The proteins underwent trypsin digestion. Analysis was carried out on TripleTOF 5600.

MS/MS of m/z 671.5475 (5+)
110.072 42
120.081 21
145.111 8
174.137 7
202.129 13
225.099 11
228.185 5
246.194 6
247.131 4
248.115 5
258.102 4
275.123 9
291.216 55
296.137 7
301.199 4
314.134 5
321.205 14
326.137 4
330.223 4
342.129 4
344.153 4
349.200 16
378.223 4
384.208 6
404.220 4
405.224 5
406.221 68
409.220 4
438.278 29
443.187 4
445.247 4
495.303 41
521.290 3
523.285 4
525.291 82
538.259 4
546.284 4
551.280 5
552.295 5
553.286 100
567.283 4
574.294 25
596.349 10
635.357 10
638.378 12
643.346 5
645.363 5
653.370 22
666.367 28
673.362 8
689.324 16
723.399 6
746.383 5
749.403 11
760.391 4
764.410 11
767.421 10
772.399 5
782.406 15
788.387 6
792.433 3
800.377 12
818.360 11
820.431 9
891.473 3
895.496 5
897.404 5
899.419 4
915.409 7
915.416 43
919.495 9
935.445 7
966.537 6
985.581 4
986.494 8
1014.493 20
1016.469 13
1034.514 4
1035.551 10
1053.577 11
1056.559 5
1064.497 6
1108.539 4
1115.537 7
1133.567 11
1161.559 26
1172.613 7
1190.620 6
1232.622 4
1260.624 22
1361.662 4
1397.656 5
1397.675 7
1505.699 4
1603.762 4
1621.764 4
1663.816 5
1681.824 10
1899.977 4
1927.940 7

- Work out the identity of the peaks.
  y1 +K[+144.1021] 291.216
y2 +F 438.278
y3 +G 495.303
y4 +T 596.349
y5 +G 653.370
y6 +E 782.406
y7 +I 895.496
y8 +A 966.537
y9 +S 1053.577
y10 +H 1190.620
y18^3 749.403
b1 +[+144.1021]-G 202.129
b2 +F 349.200
b3 +G 406.221
b4 +F 553.286
b5 +I 666.367
b6 +T 767.421
b9 +PED 1108.539
b13 1681.824
b15 +VF 1927.940
y5-H2O 635.357
y6-H2O 764.410
y9-H2O 1035.551
y10-H2O 1172.613
b13-H2O 1663.816
a1 174.137
a2 321.205
a3 378.223
a4 525.291
a5 638.378
internal HS 225.099
internal HH-CO 247.131
internal HH 275.123
internal GK[+144.1021] 330.223
internal PED 342.129
internal HSAI 409.220
internal DGK[+144.1021] 445.247
internal EDGK[+144.1021] 574.294
imm. H 110.072
imm. F 120.081

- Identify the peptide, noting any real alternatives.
  #1 [+144.1021]-GFGFITPEDGK[+144.1021]EDVFVHHSAIEGTGFK[+144.1021], probability 99%

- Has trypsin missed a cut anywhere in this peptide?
  1 in total, after K11.

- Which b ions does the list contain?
  b1, b2, b3, b4, b5, b6, b9, b13 and b15.

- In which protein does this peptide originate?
  Cold-shock protein (A4H96_05825, A0A179BJ69), residues 14 to 40.